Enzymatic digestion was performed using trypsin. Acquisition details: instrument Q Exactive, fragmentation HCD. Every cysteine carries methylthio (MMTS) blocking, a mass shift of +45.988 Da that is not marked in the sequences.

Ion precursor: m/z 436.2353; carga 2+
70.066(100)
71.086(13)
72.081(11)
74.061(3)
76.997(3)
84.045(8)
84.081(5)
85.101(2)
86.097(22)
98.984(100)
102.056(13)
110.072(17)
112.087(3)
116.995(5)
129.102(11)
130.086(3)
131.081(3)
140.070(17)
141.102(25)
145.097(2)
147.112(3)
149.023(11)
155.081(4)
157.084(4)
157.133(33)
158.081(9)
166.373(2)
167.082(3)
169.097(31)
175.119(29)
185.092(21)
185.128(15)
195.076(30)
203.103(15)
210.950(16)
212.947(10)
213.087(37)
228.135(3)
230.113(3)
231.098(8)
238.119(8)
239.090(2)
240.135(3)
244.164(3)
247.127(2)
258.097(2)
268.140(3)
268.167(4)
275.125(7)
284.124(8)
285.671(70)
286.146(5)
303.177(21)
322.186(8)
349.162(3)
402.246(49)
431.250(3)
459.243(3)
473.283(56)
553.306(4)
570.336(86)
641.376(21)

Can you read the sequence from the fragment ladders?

The precursor has m/z 436.2353 and charge 2+, which gives a neutral mass of 870.456 Da.

From a start of water plus a proton (19.018), the y ions read from the C-terminal end:
y1 175.119: +156.101 = R
y2 303.177: +128.058 = Q
y3 402.246: +99.069 = V
y4 473.283: +71.037 = A
y5 570.336: +97.053 = P
y6 641.376: +71.040 = A
Spacing between the final y ion and MH+: 230.09 = maybe E + T; order not shown

What the steps support is {230.09}APAVQR; they leave the rest open.

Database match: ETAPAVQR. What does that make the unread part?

230.09 Da is ET, whose residues add up to 230.090.
Peptide mass: 870.456 Da (calculated).

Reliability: very high
Peak identities: {"70.066": "Imm-P", "72.081": "Imm-V", "74.061": "Imm-T", "84.045": "Imm-E-H2O", "102.056": "a1", "112.087": "Imm-R-NH3", "141.102": "internal AP-CO", "169.097": "internal AP", "175.119": "y1", "203.103": "a2", "213.087": "b2-H2O", "228.135": "internal VQ", "231.098": "b2", "240.135": "internal APA", "268.167": "internal PAV", "284.124": "b3-H2O", "285.671": "y5²⁺", "303.177": "y2", "402.246": "y3", "473.283": "y4", "553.306": "y5-NH3", "570.336": "y5", "641.376": "y6"}